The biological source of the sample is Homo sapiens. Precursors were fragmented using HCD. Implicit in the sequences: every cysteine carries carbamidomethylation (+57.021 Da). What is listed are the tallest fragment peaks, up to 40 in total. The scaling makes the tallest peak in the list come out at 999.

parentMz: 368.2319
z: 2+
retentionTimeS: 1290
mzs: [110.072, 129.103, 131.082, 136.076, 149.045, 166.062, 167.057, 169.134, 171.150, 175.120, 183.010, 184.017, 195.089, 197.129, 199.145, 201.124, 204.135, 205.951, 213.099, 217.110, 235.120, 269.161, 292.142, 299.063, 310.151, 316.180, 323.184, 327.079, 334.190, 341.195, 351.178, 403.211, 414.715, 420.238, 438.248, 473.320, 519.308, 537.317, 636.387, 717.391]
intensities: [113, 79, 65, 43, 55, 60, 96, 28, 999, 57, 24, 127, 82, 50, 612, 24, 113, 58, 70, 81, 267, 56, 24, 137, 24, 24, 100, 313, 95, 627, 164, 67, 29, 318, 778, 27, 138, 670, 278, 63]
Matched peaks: imm(H) (110.072) | y1-H2O (129.103) | int VP-CO (169.134) | a2 (171.150) | int HG (195.089) | int VP (197.129) | b2 (199.145) | y2 (204.135) | int PH (235.120) | y5^2+ (269.161) | int PHG (292.142) | y3-H2O (323.184) | int VPH (334.190) | y3 (341.195) | y4-H2O (420.238) | y4 (438.248) | y5 (537.317) | y6 (636.387)
Peptide candidates:
#1 VVVPHGK - 0.99
Modified residues: none
Molecular formula: C34H58N10O8
Calculated monoisotopic mass: 734.4439 Da
Mass error: +7.2 ppm
Matched intensity: 75%
Protein match: Polypeptide N-acetylgalactosaminyltransferase 5 (GALNT5, Q7Z7M9)
Location: 445-451
Organism: Homo sapiens
Precursor neutral mass: 734.449 Da
Order not fixed by the main ion series: G6-K7